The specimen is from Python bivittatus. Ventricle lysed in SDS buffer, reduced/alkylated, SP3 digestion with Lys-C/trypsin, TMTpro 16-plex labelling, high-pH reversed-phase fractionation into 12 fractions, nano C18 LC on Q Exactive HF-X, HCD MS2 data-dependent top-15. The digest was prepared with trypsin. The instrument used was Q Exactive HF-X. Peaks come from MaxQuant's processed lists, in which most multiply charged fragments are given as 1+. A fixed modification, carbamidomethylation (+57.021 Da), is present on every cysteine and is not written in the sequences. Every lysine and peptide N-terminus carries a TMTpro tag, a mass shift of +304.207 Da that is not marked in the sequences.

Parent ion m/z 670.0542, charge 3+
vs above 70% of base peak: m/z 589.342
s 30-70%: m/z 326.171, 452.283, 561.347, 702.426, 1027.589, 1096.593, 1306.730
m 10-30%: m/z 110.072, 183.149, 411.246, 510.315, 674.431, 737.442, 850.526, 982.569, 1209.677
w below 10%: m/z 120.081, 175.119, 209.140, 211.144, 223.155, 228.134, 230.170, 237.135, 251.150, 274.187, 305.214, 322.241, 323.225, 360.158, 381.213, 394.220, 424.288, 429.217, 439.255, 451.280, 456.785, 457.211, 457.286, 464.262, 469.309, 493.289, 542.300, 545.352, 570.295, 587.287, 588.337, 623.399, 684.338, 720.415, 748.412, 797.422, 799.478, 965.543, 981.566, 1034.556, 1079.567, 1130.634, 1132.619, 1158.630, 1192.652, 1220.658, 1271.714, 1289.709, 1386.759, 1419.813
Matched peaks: 175.119 is y1; 274.187 is y2; 411.246 is y3; 510.315 is y4; 623.399 is y5; 737.442 is y6; 850.526 is y7; 981.566 is y8; 1096.593 is y9; 1209.677 is y10; 1306.730 is y11; 1419.813 is y12; 452.283 is b1; 589.342 is b2; 702.426 is b3; 799.478 is b4; 456.785 is b5^2; 1027.589 is b6; 1158.630 is b7; 1271.714 is b8; 394.220 is y3-NH3; 493.289 is y4-NH3; 720.415 is y6-NH3; 1079.567 is y9-NH3; 1192.652 is y10-NH3; 1289.709 is y11-NH3; 424.288 is a1; 561.347 is a2; 674.431 is a3; 1130.634 is a7; 183.149 is int(LP-CO); 209.140 is int(VH-CO); 211.144 is int(LP); 223.155 is int(HL-CO); 228.134 is int(LN); 237.135 is int(VH); 251.150 is int(HL); 326.171 is int(PLD); 360.158 is int(LDM); 439.255 is int(LPLD); 457.211 is int(PLDM); 464.262 is int(NLVH); 570.295 is int(PLDML); 684.338 is int(PLDMLN); 110.072 is immonium H; 120.081 is immonium F; 305.214 is cleaved tag; 457.286 is b5^2+i
Call: FHLPLDMLNLVHVR
Posterior probability: 99%
Chemical formula: C87[13C]7H151N23[15N]2O21S; Theoretical neutral mass: 2007.1413 Da; Mass error: -0.2 ppm; Intensity explained: 93%; Backbone bonds with an ion: 13 of 13; Species: Python bivittatus; Precursor neutral mass: 2007.141 Da